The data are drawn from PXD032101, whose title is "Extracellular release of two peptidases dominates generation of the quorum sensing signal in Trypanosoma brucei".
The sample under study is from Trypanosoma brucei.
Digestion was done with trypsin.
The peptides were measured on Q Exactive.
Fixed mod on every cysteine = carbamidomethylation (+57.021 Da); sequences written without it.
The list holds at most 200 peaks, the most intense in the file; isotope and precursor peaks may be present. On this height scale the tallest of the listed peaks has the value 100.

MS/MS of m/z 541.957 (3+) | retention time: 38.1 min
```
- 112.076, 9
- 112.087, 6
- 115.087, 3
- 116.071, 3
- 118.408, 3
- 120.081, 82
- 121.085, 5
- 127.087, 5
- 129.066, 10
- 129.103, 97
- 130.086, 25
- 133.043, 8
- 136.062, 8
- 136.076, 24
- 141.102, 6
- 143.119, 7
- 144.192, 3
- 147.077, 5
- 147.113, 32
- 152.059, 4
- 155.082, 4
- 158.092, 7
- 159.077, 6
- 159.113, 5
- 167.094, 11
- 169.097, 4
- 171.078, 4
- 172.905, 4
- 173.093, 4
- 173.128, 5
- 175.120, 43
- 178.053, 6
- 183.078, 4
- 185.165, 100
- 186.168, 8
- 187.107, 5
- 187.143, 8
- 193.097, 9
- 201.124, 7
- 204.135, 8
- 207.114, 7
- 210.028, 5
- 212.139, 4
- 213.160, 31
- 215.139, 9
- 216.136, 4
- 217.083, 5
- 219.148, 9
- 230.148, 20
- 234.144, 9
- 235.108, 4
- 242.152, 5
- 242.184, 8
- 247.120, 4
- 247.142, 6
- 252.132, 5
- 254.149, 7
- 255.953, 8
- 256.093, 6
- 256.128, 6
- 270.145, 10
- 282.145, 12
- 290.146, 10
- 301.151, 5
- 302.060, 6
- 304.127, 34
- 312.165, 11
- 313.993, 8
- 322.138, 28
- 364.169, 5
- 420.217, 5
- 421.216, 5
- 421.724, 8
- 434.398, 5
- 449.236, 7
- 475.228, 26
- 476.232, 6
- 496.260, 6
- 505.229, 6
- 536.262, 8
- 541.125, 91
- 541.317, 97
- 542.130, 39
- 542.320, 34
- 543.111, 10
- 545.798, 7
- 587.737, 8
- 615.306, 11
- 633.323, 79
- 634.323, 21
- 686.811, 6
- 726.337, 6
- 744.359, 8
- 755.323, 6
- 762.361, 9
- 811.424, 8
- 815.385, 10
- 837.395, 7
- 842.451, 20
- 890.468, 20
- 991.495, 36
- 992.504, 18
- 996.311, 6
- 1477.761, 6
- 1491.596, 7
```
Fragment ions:
mz,ion
147.113,y1 +K
234.144,y2 +S
449.236,y5 +GTG
536.262,y6 +S
633.323,y7 +P
762.361,y8 +E
890.468,y9 +K
991.495,y10 +T
496.260,y10++
545.798,y11++ +V
213.160,b2 +LV
1477.761,b15
129.103,y1-H2O
130.086,y1-NH3
216.136,y2-H2O
615.306,y7-H2O
744.359,y8-H2O
185.165,a2
304.127,int SSF-H2O
322.138,int SSF
120.081,F immonium
121.085,F immonium isotope
186.168,a2 isotope
634.323,y7 isotope
992.504,y10 isotope
Ranking:
1. LVSSFVTKEPSGTGSK [0.99]
Modifications: none
Elemental formula: C71H118N18O25
Intensity explained: 45%
Bond coverage: 10 of 15
Source protein: Paraflagellar rod component (Tb10.26.0680, Q389K9)
Location: 93-108
Species: Trypanosoma brucei